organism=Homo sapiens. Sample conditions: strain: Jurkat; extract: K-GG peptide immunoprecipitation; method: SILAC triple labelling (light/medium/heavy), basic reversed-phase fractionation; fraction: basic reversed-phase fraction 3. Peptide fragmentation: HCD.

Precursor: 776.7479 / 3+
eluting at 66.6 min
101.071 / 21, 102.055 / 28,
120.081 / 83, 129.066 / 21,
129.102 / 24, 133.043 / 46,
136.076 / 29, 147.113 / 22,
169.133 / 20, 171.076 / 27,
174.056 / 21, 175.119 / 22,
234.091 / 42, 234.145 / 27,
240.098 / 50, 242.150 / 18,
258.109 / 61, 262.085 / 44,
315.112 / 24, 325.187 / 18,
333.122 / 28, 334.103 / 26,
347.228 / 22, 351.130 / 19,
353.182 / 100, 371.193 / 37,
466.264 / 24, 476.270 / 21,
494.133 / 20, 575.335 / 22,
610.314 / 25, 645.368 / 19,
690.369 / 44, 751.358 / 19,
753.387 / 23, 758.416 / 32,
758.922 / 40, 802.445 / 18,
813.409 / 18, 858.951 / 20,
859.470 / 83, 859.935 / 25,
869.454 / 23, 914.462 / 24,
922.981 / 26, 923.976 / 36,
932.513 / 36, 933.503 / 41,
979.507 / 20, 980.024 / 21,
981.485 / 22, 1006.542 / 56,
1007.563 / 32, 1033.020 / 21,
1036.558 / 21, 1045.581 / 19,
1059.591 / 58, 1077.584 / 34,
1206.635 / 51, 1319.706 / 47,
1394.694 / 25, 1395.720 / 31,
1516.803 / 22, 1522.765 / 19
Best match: EQLLQSNPVLEAFGNAKTVRN
Confidence: 99%
Could also be: n/a
Formula: C101H166N30O33 | Precursor error: -0.6 ppm | Share of listed intensity explained: 42% | Cleavages seen: 11 of 20 | Protein: Unconventional myosin-Ib (MYO1B, O43795) | Protein's organism: Homo sapiens | Order taken from the database: E1-Q2, S6-N7, P8-V9, N15-N21
Marked peaks: 101.071 imm Q, 102.055 a1, 120.081 imm F, 240.098 b2-18, 258.109 b2, 353.182 b3-18, 371.193 b3, 466.264 b4-18, 758.416 y14^2+, 758.922 y14^2+ M+1, 802.445 y7, 813.409 b7, 858.951 y16^2+, 859.470 y8, 914.462 y17-17^2+, 922.981 y17^2+, 1006.542 y9, 1077.584 y10, 1206.635 y11, 1319.706 y12